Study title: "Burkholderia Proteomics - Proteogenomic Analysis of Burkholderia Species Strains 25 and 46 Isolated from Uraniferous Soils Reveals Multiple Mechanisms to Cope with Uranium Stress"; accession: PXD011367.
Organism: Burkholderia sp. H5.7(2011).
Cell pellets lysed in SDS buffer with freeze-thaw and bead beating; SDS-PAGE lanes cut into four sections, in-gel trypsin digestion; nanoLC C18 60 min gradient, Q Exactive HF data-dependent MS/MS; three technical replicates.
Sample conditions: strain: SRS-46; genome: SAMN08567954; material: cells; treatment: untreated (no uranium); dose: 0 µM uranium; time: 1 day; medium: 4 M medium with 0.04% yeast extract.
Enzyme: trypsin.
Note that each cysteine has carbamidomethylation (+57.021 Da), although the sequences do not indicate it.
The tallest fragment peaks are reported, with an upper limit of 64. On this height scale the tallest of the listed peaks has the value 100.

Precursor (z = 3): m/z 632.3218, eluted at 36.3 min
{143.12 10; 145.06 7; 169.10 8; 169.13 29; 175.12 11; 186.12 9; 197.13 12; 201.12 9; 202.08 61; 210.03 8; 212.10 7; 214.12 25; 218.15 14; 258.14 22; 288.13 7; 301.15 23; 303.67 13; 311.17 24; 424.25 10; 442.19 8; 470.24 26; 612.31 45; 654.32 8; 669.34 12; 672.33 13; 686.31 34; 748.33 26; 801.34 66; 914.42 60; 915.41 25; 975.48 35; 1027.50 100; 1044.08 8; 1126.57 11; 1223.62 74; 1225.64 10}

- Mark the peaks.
  218.15 (y2), 470.24 (y4), 686.31 (y6), 801.34 (y7), 914.42 (y8), 1027.50 (y9), 1126.57 (y10), 1223.62 (y11), 612.31 (y11++), 669.34 (y12++), 145.06 (b2), 258.14 (b3), 672.33 (b7), 201.12 (y2-NH3), 442.19 (b5-NH3), 654.32 (b7-H2O), 169.13 (internal PV-CO), 186.12 (internal NV-CO), 197.13 (internal PV), 202.08 (internal SN), 212.10 (internal NP), 214.12 (internal NV), 301.15 (internal SNV), 311.17 (internal VNP), 424.25 (internal NPVL)

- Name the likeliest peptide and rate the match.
  SGLSNVNPVLIDSEHDAK
Confidence: 0.99

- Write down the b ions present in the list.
  b2, b3 and b7.

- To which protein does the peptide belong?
  SAM-dependent methyltransferase (WT26_16945, A0A1B4PUH2, Burkholderia cepacia), residues 271 to 288 (shared; other genes: 17).

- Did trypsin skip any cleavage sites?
  None were missed.

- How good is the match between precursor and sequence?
  Theoretical m/z = 632.3217, thus error = +0.2 ppm.